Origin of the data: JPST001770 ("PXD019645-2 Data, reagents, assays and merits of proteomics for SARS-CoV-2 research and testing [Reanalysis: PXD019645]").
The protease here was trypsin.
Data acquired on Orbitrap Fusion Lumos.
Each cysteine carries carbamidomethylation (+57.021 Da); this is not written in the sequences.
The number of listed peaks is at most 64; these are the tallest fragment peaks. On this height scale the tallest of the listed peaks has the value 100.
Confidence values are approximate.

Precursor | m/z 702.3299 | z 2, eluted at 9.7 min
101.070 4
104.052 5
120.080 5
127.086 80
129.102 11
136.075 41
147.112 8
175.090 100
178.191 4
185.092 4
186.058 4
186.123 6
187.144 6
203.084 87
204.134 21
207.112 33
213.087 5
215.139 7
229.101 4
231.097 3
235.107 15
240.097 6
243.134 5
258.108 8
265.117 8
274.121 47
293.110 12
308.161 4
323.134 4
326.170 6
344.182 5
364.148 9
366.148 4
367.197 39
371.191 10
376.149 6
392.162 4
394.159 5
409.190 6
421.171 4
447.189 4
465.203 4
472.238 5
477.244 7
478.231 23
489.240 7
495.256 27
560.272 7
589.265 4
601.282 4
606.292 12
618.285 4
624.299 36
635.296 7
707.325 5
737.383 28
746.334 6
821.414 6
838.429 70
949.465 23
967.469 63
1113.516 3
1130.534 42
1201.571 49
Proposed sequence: AMAYETLEQYGK
Confidence in the match: 99%
Modified residues: none
Calculated mass: 1402.6439 Da
Mass error: +1.0 ppm
Backbone bonds with an ion: 10 of 11
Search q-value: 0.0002
Stretches of unproven order: A1-M2
Peak assignments: 175.090 (a2) | 203.084 (b2) | 838.429 (y7) | 967.469 (y8) | 1201.571 (y10) | 274.121 (b3) | 1130.534 (y9) | 136.075 (Imm-Y) | 367.197 (y3) | 624.299 (y5) | 207.112 (int. AY-CO) | 737.383 (y6) | 495.256 (y4) | 949.465 (y8-H2O) | 478.231 (y4-NH3) | 204.134 (y2) | 235.107 (int. AY) | 606.292 (y5-H2O) | 293.110 (int. YE) | 129.102 (y1-H2O) | 371.191 (int. LEQ) | 364.148 (int. AYE) | 147.112 (y1) | 258.108 (int. EQ) | 265.117 (int. YE-CO) | 477.244 (y4-H2O) | 215.139 (int. TL) | 240.097 (int. EQ-H2O) | 376.149 (int. YET-H2O) | 326.170 (int. ETL-H2O) | 186.123 (y2-H2O) | 187.144 (int. TL-CO) | 243.134 (int. LE) | 394.159 (int. YET) | 344.182 (int. ETL) | 472.238 (int. TLEQ) | 213.087 (int. ET-H2O) | 104.052 (Imm-M) | 101.070 (Imm-Q) | 421.171 (int. EQY) | 366.148 (int. MAY) | 1113.516 (y9-NH3) | 231.097 (int. ET)